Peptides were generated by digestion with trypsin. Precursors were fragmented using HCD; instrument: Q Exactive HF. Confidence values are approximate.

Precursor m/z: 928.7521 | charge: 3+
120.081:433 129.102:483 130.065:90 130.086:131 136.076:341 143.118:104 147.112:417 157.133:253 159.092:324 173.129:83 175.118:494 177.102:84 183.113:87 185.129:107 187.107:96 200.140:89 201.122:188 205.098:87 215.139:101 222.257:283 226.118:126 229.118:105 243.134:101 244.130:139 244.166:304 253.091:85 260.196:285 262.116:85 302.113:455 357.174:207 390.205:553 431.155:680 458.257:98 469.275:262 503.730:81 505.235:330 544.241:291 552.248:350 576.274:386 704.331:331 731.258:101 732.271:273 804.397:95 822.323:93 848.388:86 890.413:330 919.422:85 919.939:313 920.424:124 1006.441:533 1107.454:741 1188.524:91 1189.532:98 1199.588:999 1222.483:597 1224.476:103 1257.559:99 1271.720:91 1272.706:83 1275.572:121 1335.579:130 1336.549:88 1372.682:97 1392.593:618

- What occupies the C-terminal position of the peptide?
  Arginine, R.

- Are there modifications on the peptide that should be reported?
  Yes. To be listed: carbamidomethylation on C18.

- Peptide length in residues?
  A total of 25 residues.

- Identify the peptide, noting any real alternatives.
  AIDKNFDSDISSVGIDGC(+57.02)WQADSQR (confidence 99%)

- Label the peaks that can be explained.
  120.08 is immonium F, 157.13 is a2, 159.09 is immonium W, 173.13 is internal IS-CO, 175.12 is y1, 183.11 is internal IS-H2O, 185.13 is b2, 187.11 is internal SV, 201.12 is internal IS, 229.12 is internal ID, 244.13 is internal DK, 262.12 is internal NF, 390.21 is y3, 503.73 is b9++, 505.24 is y4, 576.27 is y5, 704.33 is y6, 804.40 is b7, 890.41 is y7, 1006.44 is b9, 1107.45 is y9, 1189.53 is b11-NH3, 1222.48 is y10, 1275.57 is b12-H2O, 1335.58 is y11, 1392.59 is y12

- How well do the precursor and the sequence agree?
  Error -4.0 ppm vs. calculated m/z 928.7558.